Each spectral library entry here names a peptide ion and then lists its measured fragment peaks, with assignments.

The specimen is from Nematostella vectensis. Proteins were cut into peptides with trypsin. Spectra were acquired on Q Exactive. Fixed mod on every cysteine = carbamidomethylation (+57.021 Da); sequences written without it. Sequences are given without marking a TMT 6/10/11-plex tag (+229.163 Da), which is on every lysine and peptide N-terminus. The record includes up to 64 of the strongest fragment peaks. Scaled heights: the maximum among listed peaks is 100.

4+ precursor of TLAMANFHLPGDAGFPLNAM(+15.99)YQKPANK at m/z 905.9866
110.071: 100.0 imm(H)
120.080: 26.0 imm(F)
140.046: 3.7
176.159: 3.0
186.087: 3.1 internal AN
223.154: 3.8 internal HL-28
230.169: 17.3 cleaved tag
251.149: 3.4 internal HL
257.138: 4.1
270.107: 10.6 internal PGD
307.103: 1.8
325.185: 2.3 internal PLN
331.216: 2.1 b1
341.143: 2.9 internal PGDA
376.274: 6.6 y1
398.165: 3.8 internal PGDAG
444.299: 2.6 b2
490.316: 2.9 y2
515.337: 6.3 b3
517.238: 7.6
543.781: 2.1
545.233: 5.3 internal PGDAGF
646.376: 6.2 b4
658.405: 21.4 y4
662.371: 3.3
717.412: 8.9 b5
733.408: 1.9
783.451: 3.0
831.455: 24.9 b6
847.449: 5.6
874.519: 6.1
930.519: 4.7
950.530: 4.6 a7
966.541: 2.0
978.523: 31.6 b7
994.517: 9.7
995.064: 2.3
995.541: 4.6
1015.660: 4.4 y5
1039.584: 2.6
1067.579: 5.4
1087.587: 10.6 a8
1103.581: 9.6
1115.581: 21.7 b8
1131.576: 10.6
1143.719: 2.2 y6
1197.136: 2.9 y18(2+)
1200.666: 1.9 a9
1228.664: 7.1 b9
1244.659: 2.6 y19-18(2+)
1306.782: 5.3 y7
1389.835: 2.6
1460.872: 1.8
1785.031: 9.7 y12-64
1811.067: 8.7
1833.034: 7.1
1849.031: 5.4 y12
2060.159: 2.4 y15-64
2108.165: 1.8
2312.240: 1.8
2329.261: 6.8 y18-64
2377.258: 6.6
2394.258: 6.9
2741.676: 3.6
Confidence: 0.85
Other candidates: TLAM(+15.99)ANFHLPGDAGFPLNAMYQKPANK, probability 0.10

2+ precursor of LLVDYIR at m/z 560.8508
101.071: 2.6
102.055: 2.7
110.071: 33.1
112.087: 10.4 imm(R-17)
115.087: 5.1
116.071: 9.3
120.081: 39.7
136.075: 53.0 imm(Y)
156.113: 6.0
158.092: 15.8 y1-17
158.136: 3.4
175.119: 94.8 y1
176.159: 12.0
188.159: 11.4
199.180: 2.5
230.170: 100.0 cleaved tag
248.181: 7.3
249.160: 9.0
271.176: 8.3 y2-17
273.134: 3.1
273.211: 14.4
279.097: 4.6
288.203: 3.3 y2
301.129: 2.5
301.207: 36.5
315.259: 14.7 a1
328.186: 3.8 internal LVD
343.253: 23.7 b1
344.212: 6.2
376.275: 16.7
404.252: 13.7
428.342: 3.0 a2
430.285: 3.7
432.247: 49.6
434.239: 2.5 y3-17
443.280: 3.1
451.266: 46.0 y3
456.337: 18.5 b2
475.345: 2.7
490.281: 2.8
500.265: 2.6
516.285: 2.9
518.276: 7.6
533.293: 52.7
555.406: 7.5 b3
558.308: 12.1
558.347: 2.9
564.332: 3.3
566.292: 2.7 y4
599.452: 2.5
665.360: 2.6 y5
670.432: 60.1 b4
681.339: 3.0
705.372: 9.5
778.442: 6.7 y6
805.504: 2.6 a5
806.504: 7.4
818.458: 3.3
833.495: 9.3 b5
834.498: 24.3
892.530: 8.5
946.547: 7.3
962.558: 5.2
963.565: 37.0
Confidence: 0.90
Other candidates: LLVDYLR, probability 0.05